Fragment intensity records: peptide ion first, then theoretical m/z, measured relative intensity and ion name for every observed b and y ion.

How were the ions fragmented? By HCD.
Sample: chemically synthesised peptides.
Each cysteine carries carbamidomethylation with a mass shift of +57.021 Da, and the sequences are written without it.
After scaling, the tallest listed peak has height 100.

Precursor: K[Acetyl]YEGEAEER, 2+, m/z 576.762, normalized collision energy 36
175.119 ... 19.0 (y1)
304.162 ... 27.0 (y2)
317.146 ... 2.0 (y5^2+)
334.176 ... 17.0 (b2)
433.204 ... 4.0 (y3)
463.219 ... 9.0 (b3)
504.241 ... 23.0 (y4)
633.284 ... 7.0 (y5)
690.305 ... 61.0 (y6)
819.348 ... 100.0 (y7)
982.411 ... 52.0 (y8)

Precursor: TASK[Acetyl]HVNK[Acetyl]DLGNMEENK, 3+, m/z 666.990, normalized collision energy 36
147.113 ... 47.0 (y1)
173.092 ... 69.0 (b2)
261.156 ... 79.0 (y2)
390.198 ... 36.0 (y3)
519.241 ... 30.0 (y4)
533.270 ... 35.0 (b9^2+)
567.289 ... 55.0 (b5)
650.281 ... 14.0 (y5)
666.357 ... 47.0 (b6)
764.324 ... 30.0 (y6)
780.400 ... 31.0 (b7)
821.346 ... 100.0 (y7)
934.430 ... 39.0 (y8)
1049.457 ... 24.0 (y9)
1065.532 ... 48.0 (b9)
1178.616 ... 11.0 (b10)
1219.562 ... 9.0 (y10)
1235.638 ... 12.0 (b11)
1333.605 ... 8.0 (y11)

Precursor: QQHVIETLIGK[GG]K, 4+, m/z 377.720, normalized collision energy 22
147.113 ... 5.0 (y1)
195.129 ... 4.0 (y2^2+)
223.640 ... 2.0 (y3^2+)
247.130 ... 3.0 (b4^2+)
280.182 ... 9.0 (y4^2+)
303.672 ... 4.0 (b5^2+)
336.724 ... 4.0 (y5^2+)
368.193 ... 8.0 (b6^2+)
389.251 ... 100.0 (y2)
394.183 ... 21.0 (b3)
418.717 ... 41.0 (b7^2+)
446.272 ... 70.0 (y3)
451.769 ... 6.0 (y7^2+)
460.605 ... 3.0 (y11^3+)
493.252 ... 17.0 (b4)
559.356 ... 52.0 (y4)
606.336 ... 5.0 (b5)
672.440 ... 10.0 (y5)
735.378 ... 7.0 (b6)
773.488 ... 3.0 (y6)
836.426 ... 20.0 (b7)
949.510 ... 3.0 (b8)

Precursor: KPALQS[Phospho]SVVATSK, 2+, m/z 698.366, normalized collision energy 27
147.113 ... 73.0 (y1)
226.155 ... 90.0 (b2)
234.145 ... 78.0 (y2)
297.192 ... 14.0 (b3)
335.193 ... 69.0 (y3)
406.230 ... 62.0 (y4)
410.276 ... 25.0 (b4)
505.298 ... 38.0 (y5)
538.335 ... 18.0 (b5)
634.318 ... 100.0 (y12^2+)
858.397 ... 16.0 (y8)
990.502 ... 46.0 (b9)
1061.539 ... 31.0 (b10)
1099.539 ... 29.0 (y10)
1162.587 ... 16.0 (b11)
1170.577 ... 67.0 (y11)
1267.629 ... 44.0 (y12)